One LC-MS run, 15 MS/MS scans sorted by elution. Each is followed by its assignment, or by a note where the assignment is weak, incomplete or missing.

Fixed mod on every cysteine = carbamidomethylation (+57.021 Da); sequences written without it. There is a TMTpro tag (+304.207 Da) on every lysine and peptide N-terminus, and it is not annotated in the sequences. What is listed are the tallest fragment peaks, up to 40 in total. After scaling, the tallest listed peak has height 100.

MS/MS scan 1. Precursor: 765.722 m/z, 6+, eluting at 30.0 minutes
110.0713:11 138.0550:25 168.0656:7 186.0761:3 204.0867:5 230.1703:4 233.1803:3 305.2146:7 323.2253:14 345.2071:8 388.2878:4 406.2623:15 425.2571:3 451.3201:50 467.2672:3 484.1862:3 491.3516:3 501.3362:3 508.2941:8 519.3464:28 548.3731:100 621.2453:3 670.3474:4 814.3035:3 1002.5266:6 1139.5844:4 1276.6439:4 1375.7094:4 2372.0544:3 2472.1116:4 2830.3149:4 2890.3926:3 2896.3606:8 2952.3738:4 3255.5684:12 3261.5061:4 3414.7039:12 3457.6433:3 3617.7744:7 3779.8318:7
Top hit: no peptide assigned

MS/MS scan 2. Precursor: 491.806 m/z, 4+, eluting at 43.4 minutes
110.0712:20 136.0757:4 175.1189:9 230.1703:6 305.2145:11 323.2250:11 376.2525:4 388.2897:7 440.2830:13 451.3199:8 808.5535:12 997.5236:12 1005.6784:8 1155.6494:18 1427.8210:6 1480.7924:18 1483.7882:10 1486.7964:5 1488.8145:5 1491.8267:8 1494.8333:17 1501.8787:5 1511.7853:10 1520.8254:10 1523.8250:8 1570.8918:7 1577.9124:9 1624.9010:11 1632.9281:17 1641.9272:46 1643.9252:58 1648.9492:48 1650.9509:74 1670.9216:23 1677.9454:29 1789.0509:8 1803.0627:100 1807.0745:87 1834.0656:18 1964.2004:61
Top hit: no confident match

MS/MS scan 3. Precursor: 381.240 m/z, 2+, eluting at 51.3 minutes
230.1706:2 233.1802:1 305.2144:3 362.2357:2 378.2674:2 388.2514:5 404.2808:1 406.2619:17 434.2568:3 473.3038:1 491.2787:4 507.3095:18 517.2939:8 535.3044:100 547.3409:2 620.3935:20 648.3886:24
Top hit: unknown

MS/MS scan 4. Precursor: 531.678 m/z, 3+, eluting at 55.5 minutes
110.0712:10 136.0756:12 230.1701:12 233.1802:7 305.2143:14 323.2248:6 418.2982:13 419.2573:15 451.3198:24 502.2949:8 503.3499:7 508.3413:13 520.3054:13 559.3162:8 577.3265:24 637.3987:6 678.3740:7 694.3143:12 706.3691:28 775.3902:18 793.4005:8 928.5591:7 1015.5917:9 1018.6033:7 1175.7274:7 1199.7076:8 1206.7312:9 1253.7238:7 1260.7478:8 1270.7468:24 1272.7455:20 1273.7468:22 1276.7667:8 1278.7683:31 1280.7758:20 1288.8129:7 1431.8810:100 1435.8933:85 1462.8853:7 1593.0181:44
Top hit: none found

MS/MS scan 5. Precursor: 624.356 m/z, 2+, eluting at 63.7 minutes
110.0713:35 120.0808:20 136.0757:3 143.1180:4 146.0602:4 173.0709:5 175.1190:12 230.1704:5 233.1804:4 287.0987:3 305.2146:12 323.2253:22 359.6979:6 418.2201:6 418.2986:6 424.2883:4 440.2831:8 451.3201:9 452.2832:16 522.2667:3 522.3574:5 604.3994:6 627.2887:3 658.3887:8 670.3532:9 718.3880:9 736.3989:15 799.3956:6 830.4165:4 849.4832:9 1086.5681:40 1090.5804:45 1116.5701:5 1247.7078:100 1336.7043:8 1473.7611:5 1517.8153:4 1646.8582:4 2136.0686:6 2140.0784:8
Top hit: LSVPEGWR, fair
Marked peaks: y1 at 175.1190; intact tag at 305.2146; y3 at 418.2201; b1 at 418.2986; b3 at 604.3994; y5-17 at 627.2887; y7 at 830.4165; parent at 1247.7078

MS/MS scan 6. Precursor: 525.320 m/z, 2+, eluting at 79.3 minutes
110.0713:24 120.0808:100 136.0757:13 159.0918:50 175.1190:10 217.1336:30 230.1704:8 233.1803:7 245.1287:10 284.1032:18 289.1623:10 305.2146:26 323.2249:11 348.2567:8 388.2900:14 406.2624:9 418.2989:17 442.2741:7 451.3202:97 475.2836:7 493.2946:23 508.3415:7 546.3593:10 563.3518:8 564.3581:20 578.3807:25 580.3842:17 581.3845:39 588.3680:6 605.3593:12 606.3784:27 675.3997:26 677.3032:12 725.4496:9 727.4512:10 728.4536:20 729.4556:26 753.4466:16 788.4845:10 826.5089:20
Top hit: not identified

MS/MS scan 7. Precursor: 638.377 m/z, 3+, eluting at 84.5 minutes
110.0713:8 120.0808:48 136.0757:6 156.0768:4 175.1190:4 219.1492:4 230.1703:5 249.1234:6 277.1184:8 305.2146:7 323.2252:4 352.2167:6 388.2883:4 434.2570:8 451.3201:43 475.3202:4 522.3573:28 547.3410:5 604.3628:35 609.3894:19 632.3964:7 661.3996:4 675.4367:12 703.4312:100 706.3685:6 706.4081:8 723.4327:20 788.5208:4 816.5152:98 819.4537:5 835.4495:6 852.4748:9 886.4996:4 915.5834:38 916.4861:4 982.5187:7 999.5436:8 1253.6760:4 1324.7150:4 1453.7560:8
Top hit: not identified

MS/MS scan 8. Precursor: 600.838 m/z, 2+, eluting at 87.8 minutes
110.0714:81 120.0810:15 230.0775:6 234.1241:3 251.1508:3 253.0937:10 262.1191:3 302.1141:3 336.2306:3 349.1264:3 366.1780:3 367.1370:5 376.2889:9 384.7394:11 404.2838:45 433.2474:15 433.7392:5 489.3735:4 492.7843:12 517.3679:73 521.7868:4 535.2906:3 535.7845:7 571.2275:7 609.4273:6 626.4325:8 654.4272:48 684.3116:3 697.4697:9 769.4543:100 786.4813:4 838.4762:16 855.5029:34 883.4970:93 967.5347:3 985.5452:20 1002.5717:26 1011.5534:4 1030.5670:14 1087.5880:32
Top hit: unassigned

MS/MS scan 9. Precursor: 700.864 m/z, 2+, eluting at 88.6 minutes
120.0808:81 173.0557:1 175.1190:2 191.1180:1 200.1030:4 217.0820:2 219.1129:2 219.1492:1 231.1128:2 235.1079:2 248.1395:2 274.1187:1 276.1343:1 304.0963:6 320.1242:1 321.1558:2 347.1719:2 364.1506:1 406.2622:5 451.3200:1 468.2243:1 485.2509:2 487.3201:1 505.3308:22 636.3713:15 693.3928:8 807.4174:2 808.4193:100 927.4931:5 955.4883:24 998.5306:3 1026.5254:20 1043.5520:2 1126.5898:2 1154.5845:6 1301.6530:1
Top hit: none found

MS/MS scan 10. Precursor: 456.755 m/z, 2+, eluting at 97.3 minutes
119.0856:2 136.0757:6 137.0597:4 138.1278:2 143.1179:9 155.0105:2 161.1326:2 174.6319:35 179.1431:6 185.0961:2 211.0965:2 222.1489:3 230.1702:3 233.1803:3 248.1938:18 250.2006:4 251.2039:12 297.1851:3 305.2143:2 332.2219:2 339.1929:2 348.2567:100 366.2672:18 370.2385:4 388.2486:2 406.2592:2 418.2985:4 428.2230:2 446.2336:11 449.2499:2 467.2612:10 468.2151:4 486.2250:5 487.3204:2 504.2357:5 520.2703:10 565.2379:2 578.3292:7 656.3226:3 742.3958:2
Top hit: unassigned

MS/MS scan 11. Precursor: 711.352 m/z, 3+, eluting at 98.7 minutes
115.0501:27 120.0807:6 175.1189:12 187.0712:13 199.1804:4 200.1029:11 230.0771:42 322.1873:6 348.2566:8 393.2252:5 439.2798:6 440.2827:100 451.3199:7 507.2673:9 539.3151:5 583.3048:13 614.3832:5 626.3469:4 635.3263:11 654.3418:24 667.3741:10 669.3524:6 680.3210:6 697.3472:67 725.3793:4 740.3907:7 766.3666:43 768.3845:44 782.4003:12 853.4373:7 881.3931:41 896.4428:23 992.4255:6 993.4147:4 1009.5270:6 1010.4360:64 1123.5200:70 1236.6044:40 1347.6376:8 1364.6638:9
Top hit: not identified

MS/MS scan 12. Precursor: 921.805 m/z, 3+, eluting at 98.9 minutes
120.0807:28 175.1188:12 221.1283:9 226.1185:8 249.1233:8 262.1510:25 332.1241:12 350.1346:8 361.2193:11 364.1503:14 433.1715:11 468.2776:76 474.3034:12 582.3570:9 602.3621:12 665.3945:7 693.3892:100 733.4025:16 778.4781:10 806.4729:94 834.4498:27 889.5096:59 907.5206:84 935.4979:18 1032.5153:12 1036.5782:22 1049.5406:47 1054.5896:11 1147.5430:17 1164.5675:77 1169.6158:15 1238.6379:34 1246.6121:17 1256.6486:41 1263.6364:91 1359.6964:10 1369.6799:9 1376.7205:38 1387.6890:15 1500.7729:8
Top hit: no peptide assigned

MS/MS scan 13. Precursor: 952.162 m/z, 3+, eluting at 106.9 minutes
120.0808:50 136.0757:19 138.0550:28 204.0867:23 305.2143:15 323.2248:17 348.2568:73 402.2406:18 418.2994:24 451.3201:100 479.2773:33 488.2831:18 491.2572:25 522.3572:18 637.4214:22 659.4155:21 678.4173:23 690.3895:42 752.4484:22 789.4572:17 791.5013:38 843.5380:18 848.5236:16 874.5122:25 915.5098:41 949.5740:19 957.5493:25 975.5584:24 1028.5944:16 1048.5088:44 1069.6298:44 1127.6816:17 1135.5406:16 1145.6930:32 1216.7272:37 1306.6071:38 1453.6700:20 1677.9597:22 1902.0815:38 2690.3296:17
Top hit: unidentified

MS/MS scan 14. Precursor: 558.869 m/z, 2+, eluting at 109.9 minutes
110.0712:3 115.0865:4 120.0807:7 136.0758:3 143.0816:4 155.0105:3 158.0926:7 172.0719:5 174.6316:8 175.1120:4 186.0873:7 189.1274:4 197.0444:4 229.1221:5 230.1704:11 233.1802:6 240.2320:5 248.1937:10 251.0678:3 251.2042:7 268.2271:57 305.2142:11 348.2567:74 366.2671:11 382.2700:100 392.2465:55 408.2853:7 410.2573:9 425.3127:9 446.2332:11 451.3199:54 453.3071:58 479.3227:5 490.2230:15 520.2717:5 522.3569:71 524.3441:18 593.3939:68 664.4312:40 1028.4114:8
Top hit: none found

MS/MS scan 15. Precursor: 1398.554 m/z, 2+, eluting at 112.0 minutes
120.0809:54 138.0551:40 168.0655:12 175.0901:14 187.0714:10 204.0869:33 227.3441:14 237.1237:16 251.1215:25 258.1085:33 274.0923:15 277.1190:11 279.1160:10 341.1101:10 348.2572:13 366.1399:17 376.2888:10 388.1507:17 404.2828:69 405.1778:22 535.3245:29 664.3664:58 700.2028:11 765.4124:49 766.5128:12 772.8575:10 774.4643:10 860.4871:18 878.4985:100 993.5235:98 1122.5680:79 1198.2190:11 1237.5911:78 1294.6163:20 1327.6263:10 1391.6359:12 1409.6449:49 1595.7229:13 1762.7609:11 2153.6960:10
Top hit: none found

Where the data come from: The sample originates from Rattus norvegicus. Conditions of this sample: material: hippocampus; time: aged (70 weeks old at start); tmt mix: ethanol gavage and water gavage rats; fraction: 7. The digest was prepared with trypsin. MS used: Q Exactive HF.